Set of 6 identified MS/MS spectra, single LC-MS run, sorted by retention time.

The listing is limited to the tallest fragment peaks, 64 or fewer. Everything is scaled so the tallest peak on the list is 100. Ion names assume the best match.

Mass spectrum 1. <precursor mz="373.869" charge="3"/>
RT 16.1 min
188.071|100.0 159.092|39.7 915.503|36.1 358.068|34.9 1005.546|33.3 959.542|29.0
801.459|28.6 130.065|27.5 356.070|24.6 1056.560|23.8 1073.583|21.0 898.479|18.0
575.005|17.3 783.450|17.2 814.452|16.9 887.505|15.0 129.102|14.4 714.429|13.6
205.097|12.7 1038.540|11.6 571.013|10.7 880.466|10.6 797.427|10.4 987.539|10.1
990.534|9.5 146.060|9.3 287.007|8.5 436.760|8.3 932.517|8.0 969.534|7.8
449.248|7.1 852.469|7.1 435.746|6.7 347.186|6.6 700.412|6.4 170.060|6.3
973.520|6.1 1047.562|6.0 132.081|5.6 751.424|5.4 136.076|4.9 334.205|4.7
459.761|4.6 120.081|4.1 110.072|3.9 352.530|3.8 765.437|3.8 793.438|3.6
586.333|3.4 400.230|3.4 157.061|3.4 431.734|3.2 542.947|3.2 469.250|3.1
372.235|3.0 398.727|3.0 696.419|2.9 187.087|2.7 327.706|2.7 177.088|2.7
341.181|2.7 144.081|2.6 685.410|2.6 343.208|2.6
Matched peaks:
m/z 205.097: y1
m/z 459.761: y7²⁺
m/z 1005.546: y8
m/z 685.410: b6
m/z 343.208: b6²⁺
m/z 814.452: b7
m/z 915.503: b8
m/z 187.087: y1-H2O
m/z 987.539: y8-H2O
m/z 469.250: b4-NH3
m/z 334.205: b6-H2O²⁺
m/z 797.427: b7-NH3
m/z 398.727: b7-H2O²⁺
m/z 898.479: b8-NH3
m/z 449.248: b8-H2O²⁺
m/z 887.505: a8
m/z 372.235: int. SKR
m/z 159.092: imm W
Candidates, best first:
#1 NSKRKAETW (0.99)
Modifications: none
Elemental formula: C48H78N16O15
Calculated mass: 1118.5833 Da
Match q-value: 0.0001
Stretches of unproven order: K3-A6

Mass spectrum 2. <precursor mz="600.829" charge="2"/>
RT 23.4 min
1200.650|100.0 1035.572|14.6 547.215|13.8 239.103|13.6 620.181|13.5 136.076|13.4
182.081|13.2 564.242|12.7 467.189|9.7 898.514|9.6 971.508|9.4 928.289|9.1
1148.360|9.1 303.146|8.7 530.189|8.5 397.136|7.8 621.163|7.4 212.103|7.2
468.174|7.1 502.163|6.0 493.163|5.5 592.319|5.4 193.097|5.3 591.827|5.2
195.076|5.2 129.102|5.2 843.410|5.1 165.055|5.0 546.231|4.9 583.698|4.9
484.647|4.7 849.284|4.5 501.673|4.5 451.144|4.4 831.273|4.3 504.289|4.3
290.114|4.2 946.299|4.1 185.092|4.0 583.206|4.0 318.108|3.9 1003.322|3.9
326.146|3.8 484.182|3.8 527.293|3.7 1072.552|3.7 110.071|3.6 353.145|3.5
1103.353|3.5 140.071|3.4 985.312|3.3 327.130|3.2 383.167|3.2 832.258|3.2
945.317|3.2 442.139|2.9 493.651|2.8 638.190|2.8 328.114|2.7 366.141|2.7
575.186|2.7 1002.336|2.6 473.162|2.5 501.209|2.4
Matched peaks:
m/z 303.146: y2
m/z 843.410: y7
m/z 971.508: y8
m/z 1072.552: y9
m/z 898.514: b8
m/z 1035.572: b9
m/z 591.827: parent-H2O²⁺
m/z 592.319: parent-NH3²⁺
m/z 1200.650: parent
m/z 110.071: imm H
Candidates, best first:
#1 KTKNAQQVHF (0.90)
Modifications: none
Elemental formula: C53H85N17O15
Calculated mass: 1199.6411 Da
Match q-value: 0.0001
Stretches of unproven order: N4-V8

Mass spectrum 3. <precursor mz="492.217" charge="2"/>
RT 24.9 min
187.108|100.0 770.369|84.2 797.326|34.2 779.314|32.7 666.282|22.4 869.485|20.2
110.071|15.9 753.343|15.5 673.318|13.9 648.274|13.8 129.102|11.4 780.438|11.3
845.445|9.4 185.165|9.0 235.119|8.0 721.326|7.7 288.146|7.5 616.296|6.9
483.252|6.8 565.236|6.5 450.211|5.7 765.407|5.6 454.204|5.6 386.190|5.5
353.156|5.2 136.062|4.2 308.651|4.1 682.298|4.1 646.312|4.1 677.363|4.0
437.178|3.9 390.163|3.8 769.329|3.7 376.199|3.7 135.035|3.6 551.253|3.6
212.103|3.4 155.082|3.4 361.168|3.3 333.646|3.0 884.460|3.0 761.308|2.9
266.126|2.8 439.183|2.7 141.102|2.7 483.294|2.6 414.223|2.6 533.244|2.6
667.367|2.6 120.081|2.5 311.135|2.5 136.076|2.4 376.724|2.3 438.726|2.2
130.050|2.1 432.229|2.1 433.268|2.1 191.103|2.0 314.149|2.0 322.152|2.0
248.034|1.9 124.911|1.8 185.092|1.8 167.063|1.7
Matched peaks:
m/z 187.108: y2
m/z 437.178: b4
m/z 565.236: b5
m/z 666.282: b6
m/z 333.646: b6²⁺
m/z 797.326: b7
m/z 648.274: b6-H2O
m/z 779.314: b7-H2O
m/z 390.163: b7-H2O²⁺
m/z 439.183: b8-NH3²⁺
m/z 185.092: a2
m/z 769.329: a7
m/z 266.126: int. HQ
m/z 322.152: int. PSH
m/z 353.156: int. SHQ
m/z 450.211: int. PSHQ
m/z 454.204: int. SHQT
m/z 682.298: int. PSHQTM
m/z 110.071: imm H
Candidates, best first:
#1 DPSHQTMPA (0.95)
Modifications: none
Elemental formula: C40H62N12O15S
Calculated mass: 982.4178 Da
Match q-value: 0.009
Stretches of unproven order: D1-H4, P8-A9

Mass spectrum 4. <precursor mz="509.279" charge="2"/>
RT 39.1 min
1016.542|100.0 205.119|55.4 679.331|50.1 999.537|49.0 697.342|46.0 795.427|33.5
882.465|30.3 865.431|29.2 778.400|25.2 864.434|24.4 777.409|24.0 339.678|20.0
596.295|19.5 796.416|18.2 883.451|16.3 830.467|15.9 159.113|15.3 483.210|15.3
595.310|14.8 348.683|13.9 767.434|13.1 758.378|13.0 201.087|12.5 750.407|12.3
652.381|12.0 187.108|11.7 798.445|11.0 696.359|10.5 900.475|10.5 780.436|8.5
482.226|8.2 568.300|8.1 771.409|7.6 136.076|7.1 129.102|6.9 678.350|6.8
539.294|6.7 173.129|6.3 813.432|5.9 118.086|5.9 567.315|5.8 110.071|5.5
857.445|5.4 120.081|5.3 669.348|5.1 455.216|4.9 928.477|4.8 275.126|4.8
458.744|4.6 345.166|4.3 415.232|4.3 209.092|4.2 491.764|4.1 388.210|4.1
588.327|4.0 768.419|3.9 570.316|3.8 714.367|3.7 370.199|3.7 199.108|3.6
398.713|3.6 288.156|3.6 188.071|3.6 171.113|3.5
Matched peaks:
m/z 118.086: y1
m/z 205.119: y2
m/z 714.367: b6
m/z 813.432: b7
m/z 900.475: b8
m/z 187.108: y2-H2O
m/z 209.092: b2-NH3
m/z 345.166: b3-H2O
m/z 482.226: b4-H2O
m/z 483.210: b4-NH3
m/z 595.310: b5-H2O
m/z 596.295: b5-NH3
m/z 696.359: b6-H2O
m/z 697.342: b6-NH3
m/z 348.683: b6-H2O²⁺
m/z 795.427: b7-H2O
m/z 796.416: b7-NH3
m/z 398.713: b7-NH3²⁺
m/z 882.465: b8-H2O
m/z 883.451: b8-NH3
m/z 288.156: int. TVS
m/z 388.210: int. HHI
m/z 110.071: imm H
Candidates, best first:
#1 QPHHITVSV (0.90)
Modifications: none
Elemental formula: C45H72N14O13
Calculated mass: 1016.5403 Da
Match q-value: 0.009
Stretches of unproven order: Q1-T6

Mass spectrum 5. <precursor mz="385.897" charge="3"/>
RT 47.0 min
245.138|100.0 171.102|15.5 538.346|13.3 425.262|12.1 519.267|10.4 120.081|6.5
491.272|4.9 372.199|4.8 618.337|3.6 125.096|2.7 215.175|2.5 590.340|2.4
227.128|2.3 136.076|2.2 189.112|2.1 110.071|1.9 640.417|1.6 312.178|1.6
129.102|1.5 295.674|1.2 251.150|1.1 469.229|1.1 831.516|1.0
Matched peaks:
m/z 425.262: y3
m/z 538.346: y4
m/z 372.199: b3
m/z 519.267: b4
m/z 618.337: b5
m/z 491.272: a4
m/z 590.340: a5
m/z 110.071: imm H
m/z 120.081: imm F
Candidates, best first:
#1 TRNFVIHRL (0.99)
Modifications: none
Elemental formula: C52H86N18O12
Calculated mass: 1154.6673 Da
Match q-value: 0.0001
Stretches of unproven order: T1-N3, H7-L9

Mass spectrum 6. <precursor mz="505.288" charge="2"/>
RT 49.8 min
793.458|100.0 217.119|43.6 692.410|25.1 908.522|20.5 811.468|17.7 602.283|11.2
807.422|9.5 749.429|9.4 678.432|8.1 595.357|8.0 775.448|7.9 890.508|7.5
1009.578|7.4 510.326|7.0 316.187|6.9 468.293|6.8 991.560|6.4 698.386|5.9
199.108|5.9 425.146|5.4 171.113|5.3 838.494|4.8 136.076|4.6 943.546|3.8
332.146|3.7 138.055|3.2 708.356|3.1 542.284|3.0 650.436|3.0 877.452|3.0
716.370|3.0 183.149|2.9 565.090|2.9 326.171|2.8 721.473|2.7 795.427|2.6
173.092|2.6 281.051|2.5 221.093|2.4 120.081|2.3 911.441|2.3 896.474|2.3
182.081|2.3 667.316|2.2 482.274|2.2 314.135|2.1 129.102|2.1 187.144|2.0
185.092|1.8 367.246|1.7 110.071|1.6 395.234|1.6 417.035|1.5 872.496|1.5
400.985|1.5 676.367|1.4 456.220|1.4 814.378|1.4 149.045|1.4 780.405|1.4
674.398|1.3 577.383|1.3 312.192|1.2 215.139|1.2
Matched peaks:
m/z 217.119: y2
m/z 332.146: y3
m/z 542.284: y5
m/z 698.386: y6
m/z 811.468: y7
m/z 908.522: y8
m/z 199.108: b2
m/z 312.192: b3
m/z 468.293: b4
m/z 678.432: b6
m/z 793.458: b7
m/z 890.508: b8
m/z 314.135: y3-H2O
m/z 775.448: b7-H2O
m/z 872.496: b8-H2O
m/z 171.113: a2
m/z 650.436: a6
m/z 326.171: int. PLD
m/z 367.246: int. PLR
m/z 482.274: int. RPLD
m/z 577.383: int. PLRPL
m/z 692.410: int. PLRPLD
Candidates, best first:
#1 TPLRPLDPT (0.99)
Modifications: none
Elemental formula: C45H76N12O14
Calculated mass: 1008.5604 Da
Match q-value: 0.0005
Stretches of unproven order: P5-L6

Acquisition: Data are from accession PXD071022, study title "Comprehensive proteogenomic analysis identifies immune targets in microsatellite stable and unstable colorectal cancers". The material is from Homo sapiens. These peptides were analyzed without prior protease digestion. Instrument used: Orbitrap Ascend.